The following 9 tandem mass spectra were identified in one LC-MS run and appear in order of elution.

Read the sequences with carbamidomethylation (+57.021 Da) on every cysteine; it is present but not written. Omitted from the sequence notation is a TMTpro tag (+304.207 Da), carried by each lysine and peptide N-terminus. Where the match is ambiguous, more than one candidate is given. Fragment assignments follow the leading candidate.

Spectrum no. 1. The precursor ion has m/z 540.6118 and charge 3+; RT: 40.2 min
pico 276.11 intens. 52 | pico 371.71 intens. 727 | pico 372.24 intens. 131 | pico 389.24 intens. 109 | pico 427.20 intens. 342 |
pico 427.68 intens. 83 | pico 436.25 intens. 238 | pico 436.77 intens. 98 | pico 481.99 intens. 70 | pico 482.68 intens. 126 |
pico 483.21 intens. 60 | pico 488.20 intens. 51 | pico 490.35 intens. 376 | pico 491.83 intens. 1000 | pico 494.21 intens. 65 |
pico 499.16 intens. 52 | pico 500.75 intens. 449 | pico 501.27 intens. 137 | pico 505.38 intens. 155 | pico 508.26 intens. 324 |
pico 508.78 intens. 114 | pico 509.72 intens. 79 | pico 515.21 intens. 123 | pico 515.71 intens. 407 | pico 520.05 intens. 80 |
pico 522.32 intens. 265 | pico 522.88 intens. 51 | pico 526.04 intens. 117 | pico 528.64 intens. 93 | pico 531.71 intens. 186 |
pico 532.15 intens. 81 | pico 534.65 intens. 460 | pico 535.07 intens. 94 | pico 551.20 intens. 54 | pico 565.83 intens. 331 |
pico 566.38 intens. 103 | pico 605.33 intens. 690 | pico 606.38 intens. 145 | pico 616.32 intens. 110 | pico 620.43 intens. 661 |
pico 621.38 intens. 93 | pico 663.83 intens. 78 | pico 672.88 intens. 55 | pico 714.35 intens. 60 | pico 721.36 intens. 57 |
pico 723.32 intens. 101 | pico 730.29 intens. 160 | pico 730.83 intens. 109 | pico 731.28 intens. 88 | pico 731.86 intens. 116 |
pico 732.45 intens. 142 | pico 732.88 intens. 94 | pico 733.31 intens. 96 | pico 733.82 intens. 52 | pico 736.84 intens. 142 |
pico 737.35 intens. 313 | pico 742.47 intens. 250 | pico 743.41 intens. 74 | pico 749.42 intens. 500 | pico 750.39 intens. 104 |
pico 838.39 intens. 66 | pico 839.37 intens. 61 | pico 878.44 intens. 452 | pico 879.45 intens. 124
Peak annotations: 276.11 (y2 +TR), 389.24 (y3 +I), 490.35 (y4 +T), 605.33 (y5 +D), 742.47 (y6 +H), 371.71 (y6++), 436.25 (y7++ +E), 500.75 (y8++ +E), 505.38 (b2 +TV), 620.43 (b3 +D), 749.42 (b4 +E), 878.44 (b5 +E), 508.26 (b6++ +H), 565.83 (b7++ +D), 616.32 (b8++ +T), 672.88 (b9++ +I), 723.32 (b10++ +T), 663.83 (b9-H2O++), 714.35 (b10-H2O++), 534.65 (parent-H2O+++), 606.38 (y5 isotope), 621.38 (b3 isotope), 743.41 (y6 isotope), 750.39 (b4 isotope), 879.45 (b5 isotope)
Putative IDs: {"TVDEEHDTITR": 0.99}

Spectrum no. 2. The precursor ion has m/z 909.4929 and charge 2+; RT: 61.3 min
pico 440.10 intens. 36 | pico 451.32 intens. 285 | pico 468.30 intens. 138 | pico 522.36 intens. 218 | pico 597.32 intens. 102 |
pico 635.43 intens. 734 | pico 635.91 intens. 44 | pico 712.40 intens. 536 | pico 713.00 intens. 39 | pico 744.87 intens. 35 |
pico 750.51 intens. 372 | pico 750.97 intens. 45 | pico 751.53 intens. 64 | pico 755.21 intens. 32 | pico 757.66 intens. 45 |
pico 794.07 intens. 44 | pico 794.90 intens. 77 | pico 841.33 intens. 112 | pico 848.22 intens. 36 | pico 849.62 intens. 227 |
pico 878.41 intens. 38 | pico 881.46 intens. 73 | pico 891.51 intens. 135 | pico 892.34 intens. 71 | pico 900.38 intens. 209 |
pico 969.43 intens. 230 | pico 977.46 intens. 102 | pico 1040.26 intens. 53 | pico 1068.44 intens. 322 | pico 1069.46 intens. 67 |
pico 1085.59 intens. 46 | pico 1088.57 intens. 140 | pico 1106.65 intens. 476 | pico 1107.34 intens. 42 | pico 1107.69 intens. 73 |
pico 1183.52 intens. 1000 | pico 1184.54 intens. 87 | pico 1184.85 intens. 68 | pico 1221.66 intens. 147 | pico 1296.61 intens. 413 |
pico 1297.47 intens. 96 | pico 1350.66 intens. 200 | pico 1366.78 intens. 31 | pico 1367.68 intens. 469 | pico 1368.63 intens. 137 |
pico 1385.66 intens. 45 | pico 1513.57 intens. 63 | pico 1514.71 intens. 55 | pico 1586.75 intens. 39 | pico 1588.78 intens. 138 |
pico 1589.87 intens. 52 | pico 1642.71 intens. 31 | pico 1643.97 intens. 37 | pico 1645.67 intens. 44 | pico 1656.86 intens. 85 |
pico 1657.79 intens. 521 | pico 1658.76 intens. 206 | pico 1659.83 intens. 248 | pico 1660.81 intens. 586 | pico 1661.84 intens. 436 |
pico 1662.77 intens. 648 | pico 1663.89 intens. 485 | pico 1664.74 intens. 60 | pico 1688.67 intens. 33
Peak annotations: 451.32 (y1 +K), 522.36 (y2 +A), 635.43 (y3 +L), 750.51 (y4 +D), 1068.44 (b7), 1183.52 (b8 +D), 1296.61 (b9 +L), 1367.68 (b10 +A), 1350.66 (b10-NH3), 900.38 (parent-H2O++), 1069.46 (b7 isotope), 1184.54 (b8 isotope), 1297.47 (b9 isotope), 1368.63 (b10 isotope)
Putative IDs: {"DVTAFDDDLAK": 0.90}

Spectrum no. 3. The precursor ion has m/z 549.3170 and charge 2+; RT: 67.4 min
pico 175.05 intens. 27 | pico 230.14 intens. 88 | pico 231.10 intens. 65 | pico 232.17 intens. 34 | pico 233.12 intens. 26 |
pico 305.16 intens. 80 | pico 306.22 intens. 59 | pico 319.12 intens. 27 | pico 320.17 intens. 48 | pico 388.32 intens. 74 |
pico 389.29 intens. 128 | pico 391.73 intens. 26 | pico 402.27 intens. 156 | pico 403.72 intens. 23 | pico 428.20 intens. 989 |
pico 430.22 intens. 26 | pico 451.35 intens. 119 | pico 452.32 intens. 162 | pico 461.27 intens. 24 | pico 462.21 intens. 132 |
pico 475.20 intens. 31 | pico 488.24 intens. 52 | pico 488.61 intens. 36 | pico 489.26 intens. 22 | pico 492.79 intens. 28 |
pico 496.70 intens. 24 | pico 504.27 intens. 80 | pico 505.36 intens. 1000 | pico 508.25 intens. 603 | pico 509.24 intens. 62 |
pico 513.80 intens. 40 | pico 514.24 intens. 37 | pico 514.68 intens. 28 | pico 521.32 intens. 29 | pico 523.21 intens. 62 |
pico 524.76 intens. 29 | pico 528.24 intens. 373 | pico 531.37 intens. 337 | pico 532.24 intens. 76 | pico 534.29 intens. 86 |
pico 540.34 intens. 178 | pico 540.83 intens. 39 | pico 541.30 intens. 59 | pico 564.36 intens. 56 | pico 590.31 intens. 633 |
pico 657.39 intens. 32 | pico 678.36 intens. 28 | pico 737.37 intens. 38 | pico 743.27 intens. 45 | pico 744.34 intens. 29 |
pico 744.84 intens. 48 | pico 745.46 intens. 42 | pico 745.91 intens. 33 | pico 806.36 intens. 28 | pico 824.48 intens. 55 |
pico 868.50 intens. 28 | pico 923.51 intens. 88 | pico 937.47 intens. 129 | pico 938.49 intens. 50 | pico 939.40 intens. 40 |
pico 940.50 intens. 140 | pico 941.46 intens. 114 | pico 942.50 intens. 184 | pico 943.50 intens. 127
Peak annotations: 175.05 (y1 +R), 508.25 (y4 +FSV), 475.20 (b2 +GL), 590.31 (b3 +D), 737.37 (b4 +F), 824.48 (b5 +S), 923.51 (b6 +V), 806.36 (b5-H2O), 540.34 (parent-H2O++), 509.24 (y4 isotope)
Putative IDs: {"GLDFSVR": 0.90}

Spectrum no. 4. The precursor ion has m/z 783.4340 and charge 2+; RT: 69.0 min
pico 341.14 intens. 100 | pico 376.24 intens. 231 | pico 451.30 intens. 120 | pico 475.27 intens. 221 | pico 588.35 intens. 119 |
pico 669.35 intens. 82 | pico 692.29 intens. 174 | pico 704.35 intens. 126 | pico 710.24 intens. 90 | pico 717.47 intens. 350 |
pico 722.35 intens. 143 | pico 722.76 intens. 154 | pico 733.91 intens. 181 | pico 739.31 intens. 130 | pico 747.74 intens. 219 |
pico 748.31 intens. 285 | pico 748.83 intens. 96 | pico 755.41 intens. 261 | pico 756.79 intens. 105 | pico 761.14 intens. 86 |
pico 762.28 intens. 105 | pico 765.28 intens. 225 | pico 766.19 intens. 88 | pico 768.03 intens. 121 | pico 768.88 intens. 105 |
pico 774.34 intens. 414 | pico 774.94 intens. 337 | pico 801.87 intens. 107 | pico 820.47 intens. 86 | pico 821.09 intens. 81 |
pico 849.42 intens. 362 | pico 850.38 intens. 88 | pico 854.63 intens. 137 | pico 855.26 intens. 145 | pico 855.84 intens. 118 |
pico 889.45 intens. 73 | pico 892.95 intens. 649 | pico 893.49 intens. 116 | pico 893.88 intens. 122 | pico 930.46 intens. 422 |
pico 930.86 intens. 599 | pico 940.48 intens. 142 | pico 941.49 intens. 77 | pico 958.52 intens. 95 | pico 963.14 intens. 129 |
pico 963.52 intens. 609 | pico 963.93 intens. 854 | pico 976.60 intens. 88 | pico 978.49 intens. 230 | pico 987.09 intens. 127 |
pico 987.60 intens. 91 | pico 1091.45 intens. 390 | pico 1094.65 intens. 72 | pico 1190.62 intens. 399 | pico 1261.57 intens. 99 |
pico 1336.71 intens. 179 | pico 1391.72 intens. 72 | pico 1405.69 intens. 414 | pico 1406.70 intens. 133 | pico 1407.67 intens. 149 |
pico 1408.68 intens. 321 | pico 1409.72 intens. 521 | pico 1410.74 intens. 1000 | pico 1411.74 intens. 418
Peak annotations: 849.42 (y7), 978.49 (y8 +E), 1091.45 (y9 +L), 1190.62 (y10 +V), 376.24 (b1 +A), 475.27 (b2 +V), 588.35 (b3 +L), 717.47 (b4 +E), 889.45 (b6 +AT), 976.60 (b7 +S), 1391.72 (b10 +WQT), 958.52 (b7-H2O), 774.34 (parent-H2O++), 850.38 (y7 isotope)
Putative IDs: {"AVLEATSWQTR": 0.99}

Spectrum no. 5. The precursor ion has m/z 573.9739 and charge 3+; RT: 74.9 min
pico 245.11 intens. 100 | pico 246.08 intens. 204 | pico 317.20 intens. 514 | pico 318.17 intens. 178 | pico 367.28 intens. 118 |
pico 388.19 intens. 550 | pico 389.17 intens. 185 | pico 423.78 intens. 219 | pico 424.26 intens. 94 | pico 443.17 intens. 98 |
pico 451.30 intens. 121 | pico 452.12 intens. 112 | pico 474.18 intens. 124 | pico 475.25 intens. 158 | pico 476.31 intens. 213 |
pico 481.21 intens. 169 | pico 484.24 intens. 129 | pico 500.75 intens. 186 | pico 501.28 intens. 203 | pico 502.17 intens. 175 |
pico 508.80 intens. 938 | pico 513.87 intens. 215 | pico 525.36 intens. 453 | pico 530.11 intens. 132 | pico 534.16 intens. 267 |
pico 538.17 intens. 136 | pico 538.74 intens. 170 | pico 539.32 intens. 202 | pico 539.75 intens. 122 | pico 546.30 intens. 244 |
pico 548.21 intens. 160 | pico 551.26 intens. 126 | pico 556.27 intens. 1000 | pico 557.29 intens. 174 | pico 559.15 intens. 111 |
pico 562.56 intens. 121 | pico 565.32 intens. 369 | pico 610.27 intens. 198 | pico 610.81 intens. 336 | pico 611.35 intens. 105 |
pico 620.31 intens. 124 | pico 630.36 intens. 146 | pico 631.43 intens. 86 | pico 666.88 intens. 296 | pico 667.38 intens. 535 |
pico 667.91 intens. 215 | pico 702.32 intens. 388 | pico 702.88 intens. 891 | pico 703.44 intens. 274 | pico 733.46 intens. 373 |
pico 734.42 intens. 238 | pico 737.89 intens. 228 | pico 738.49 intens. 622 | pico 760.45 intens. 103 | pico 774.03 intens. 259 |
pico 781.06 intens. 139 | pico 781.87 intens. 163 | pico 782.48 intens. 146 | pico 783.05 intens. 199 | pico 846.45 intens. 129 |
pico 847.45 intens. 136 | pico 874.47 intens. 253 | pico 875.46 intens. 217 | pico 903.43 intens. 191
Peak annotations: 246.08 (y2 +AR), 317.20 (y3 +A), 388.19 (y4 +A), 501.28 (y5 +I), 630.36 (y6 +E), 874.47 (y8 +DE), 620.31 (b3 +DEA), 733.46 (b4 +L), 846.45 (b5 +I), 481.21 (b6++ +D), 610.27 (b8++ +EE), 666.88 (b9++ +I), 702.32 (b10++ +A), 737.89 (b11++ +A), 389.17 (y4 isotope)
Putative IDs: {"DEALIDEEIAAAR": 0.90}

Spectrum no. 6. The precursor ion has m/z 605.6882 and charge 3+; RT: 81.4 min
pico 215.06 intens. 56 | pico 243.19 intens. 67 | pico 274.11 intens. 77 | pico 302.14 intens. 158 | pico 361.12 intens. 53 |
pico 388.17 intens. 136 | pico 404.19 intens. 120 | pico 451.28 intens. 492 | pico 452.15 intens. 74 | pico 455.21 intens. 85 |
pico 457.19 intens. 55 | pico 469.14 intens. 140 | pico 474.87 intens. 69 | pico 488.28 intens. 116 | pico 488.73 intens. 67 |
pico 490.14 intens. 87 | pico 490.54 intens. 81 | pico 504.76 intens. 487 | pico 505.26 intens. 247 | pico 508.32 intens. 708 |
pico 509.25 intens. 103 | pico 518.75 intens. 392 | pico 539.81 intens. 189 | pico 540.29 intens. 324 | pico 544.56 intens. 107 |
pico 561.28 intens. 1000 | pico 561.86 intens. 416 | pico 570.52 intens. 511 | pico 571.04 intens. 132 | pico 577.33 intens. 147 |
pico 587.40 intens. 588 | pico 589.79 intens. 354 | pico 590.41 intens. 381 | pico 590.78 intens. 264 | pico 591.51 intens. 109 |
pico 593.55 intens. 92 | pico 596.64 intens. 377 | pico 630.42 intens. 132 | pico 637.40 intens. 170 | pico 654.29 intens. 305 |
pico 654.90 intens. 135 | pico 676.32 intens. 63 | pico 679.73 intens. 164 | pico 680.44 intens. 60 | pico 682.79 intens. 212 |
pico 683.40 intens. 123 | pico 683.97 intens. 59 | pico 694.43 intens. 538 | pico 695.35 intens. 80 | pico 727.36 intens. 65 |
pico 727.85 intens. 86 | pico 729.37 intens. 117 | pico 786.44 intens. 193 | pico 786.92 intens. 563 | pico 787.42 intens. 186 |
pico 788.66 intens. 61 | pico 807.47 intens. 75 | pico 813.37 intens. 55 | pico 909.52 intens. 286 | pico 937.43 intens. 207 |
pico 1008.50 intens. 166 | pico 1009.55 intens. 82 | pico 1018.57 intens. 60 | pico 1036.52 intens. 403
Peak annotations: 451.28 (y1 +K), 508.32 (y2 +G), 637.40 (y3 +E), 694.43 (y4 +G), 807.47 (y5 +L), 909.52 (b6), 455.21 (b6++), 1008.50 (b7 +V), 504.76 (b7++), 561.28 (b8++ +L), 589.79 (b9++ +G), 654.29 (b10++ +E), 682.79 (b11++ +G), 676.32 (y4-H2O), 452.15 (y1 isotope), 509.25 (y2 isotope), 695.35 (y4 isotope), 1009.55 (b7 isotope)
Putative IDs: {"DVLGYGVLGEGK": 0.90}

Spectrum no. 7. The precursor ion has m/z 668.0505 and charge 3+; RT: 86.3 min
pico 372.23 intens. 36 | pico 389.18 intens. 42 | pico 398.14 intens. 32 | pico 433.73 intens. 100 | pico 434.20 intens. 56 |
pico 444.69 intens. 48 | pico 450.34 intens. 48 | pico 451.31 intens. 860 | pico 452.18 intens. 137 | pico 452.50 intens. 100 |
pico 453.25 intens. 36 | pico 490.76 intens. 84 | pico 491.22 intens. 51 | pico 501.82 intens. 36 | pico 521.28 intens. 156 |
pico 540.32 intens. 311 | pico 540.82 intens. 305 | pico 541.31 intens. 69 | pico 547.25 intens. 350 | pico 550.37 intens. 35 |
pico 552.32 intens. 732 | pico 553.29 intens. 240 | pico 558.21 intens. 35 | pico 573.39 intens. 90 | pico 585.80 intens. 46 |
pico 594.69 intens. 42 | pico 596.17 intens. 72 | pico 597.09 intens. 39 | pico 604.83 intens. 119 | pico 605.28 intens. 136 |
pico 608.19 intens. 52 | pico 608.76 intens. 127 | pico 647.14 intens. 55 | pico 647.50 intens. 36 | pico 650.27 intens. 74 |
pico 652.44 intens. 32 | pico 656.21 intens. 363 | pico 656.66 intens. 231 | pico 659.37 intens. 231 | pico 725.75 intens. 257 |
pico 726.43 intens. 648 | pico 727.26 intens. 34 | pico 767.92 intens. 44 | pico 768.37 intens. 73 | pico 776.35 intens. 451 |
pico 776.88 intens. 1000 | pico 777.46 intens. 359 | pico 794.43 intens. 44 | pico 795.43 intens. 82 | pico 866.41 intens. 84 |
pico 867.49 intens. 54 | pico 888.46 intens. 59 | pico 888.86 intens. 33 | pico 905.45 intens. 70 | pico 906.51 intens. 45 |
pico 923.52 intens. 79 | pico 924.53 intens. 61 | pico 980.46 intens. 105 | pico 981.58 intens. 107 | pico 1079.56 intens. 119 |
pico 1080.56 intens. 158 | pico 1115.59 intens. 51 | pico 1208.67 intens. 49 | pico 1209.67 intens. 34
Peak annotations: 451.31 (y1 +K), 552.32 (y2 +T), 794.43 (y4 +EL), 923.52 (y5 +E), 795.43 (b4), 866.41 (b5 +A), 433.73 (b5++), 980.46 (b6 +N), 490.76 (b6++), 1079.56 (b7 +V), 540.32 (b7++), 1208.67 (b8 +E), 605.28 (b8++), 725.75 (b10++ +EL), 776.88 (b11++ +T), 434.20 (y1-NH3), 905.45 (y5-H2O), 547.25 (b2-H2O), 553.29 (y2 isotope), 867.49 (b5 isotope), 1209.67 (b8 isotope)
Putative IDs: {"FLTEANVEELTK": 0.99}

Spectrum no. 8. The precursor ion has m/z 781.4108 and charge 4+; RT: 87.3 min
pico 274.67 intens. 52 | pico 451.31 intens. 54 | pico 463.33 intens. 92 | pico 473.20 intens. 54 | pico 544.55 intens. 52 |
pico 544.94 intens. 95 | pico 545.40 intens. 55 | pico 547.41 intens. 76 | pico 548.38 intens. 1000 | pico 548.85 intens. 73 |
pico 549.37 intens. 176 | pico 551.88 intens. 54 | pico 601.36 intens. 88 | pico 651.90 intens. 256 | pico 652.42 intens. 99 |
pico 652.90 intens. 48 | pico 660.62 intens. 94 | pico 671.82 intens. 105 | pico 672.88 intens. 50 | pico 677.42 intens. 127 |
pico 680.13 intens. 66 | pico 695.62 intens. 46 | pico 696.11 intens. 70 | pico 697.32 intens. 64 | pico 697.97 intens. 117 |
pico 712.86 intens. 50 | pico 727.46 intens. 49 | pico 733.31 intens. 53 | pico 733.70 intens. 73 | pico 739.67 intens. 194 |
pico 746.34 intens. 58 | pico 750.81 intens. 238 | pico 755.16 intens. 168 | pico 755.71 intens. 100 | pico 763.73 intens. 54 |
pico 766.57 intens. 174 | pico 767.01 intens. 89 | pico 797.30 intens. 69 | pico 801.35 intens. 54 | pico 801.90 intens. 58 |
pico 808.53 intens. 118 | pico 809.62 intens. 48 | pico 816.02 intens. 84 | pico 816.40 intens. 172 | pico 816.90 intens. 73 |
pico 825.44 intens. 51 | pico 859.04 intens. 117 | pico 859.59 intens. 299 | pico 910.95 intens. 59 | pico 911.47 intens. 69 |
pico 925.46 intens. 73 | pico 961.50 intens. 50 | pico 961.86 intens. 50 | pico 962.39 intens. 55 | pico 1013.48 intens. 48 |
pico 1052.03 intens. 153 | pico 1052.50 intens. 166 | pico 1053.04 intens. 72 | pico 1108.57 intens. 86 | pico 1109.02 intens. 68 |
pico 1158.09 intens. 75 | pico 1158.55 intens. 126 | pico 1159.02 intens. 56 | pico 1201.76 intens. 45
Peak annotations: 451.31 (y1 +K), 548.38 (y2 +P), 677.42 (y3 +E), 808.53 (y4 +M), 825.44 (y12++), 910.95 (y14++ +GN), 961.50 (y15++ +T), 463.33 (b2 +AS), 925.46 (b6), 544.94 (b7++ +Y), 1201.76 (b8 +L), 601.36 (b8++), 651.90 (b9++ +T), 1052.50 (b17++), 1108.57 (b18++ +L), 1158.09 (b19++ +V), 809.62 (y4 isotope)
Putative IDs: {"ASVEYAYLTGNQTEDGVLVMEPK": 0.90}

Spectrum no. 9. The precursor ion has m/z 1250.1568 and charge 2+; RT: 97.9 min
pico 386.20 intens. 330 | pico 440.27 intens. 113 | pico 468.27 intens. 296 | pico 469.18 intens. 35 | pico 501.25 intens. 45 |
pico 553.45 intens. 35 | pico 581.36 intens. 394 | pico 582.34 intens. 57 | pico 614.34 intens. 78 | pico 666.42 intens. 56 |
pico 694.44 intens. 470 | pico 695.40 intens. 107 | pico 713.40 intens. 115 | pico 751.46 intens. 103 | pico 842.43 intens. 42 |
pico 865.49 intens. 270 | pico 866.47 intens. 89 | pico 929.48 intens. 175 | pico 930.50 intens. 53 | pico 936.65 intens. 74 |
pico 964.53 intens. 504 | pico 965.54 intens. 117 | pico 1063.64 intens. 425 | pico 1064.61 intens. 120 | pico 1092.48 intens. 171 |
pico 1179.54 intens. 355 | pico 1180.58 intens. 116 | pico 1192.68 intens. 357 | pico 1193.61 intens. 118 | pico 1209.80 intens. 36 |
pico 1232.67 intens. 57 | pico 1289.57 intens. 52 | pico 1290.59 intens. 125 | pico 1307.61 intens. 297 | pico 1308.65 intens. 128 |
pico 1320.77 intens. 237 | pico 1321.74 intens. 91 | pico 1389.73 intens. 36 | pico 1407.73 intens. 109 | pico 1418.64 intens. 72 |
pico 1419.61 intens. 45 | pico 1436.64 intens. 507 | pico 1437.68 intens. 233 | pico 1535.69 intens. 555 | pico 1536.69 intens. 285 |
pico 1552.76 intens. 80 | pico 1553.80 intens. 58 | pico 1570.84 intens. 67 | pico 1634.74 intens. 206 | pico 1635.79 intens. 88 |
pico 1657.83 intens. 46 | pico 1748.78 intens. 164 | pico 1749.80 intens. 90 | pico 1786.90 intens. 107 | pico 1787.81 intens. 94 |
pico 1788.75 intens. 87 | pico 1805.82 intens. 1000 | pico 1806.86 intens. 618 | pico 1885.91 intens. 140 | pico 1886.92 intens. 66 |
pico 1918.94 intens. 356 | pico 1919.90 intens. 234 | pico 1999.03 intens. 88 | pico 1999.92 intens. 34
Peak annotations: 386.20 (y4), 501.25 (y5 +D), 614.34 (y6 +L), 713.40 (y7 +V), 842.43 (y8 +E), 929.48 (y9 +S), 1092.48 (y10 +Y), 1179.54 (y11 +S), 1307.61 (y12 +Q), 1436.64 (y13 +E), 1535.69 (y14 +V), 1634.74 (y15 +V), 1748.78 (y16 +N), 1805.82 (y17 +G), 1918.94 (y18 +I), 468.27 (b1 +Y), 581.36 (b2 +L), 694.44 (b3 +I), 751.46 (b4 +G), 865.49 (b5 +N), 964.53 (b6 +V), 1063.64 (b7 +V), 1192.68 (b8 +E), 1320.77 (b9 +Q), 1407.73 (b10 +S), 1570.84 (b11 +Y), 1657.83 (b12 +S), 1786.90 (b13 +E), 1885.91 (b14 +V), 1999.03 (b15 +L), 1289.57 (y12-H2O), 1290.59 (y12-NH3), 1418.64 (y13-H2O), 1389.73 (b10-H2O), 1552.76 (b11-H2O), 440.27 (a1), 553.45 (a2), 666.42 (a3), 936.65 (a6), 469.18 (b1 isotope), 582.34 (b2 isotope), 866.47 (b5 isotope), 930.50 (y9 isotope), 965.54 (b6 isotope), 1064.61 (b7 isotope), 1180.58 (y11 isotope), 1193.61 (b8 isotope), 1308.65 (y12 isotope), 1321.74 (b9 isotope), 1437.68 (y13 isotope), 1536.69 (y14 isotope), 1635.79 (y15 isotope), 1749.80 (y16 isotope), 1806.86 (y17 isotope), 1886.92 (b14 isotope), 1919.90 (y18 isotope), 1999.92 (b15 isotope)
Putative IDs: {"YLIGNVVEQSYSEVLDGGPR": 0.99}

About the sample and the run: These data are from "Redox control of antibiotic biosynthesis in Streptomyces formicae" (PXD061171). Sample source (organism): Streptomyces formicae. Digestion protease: trypsin. Fragmentation: CID; instrument: Orbitrap Eclipse. The fragment scans are low resolution (about ±0.5 m/z).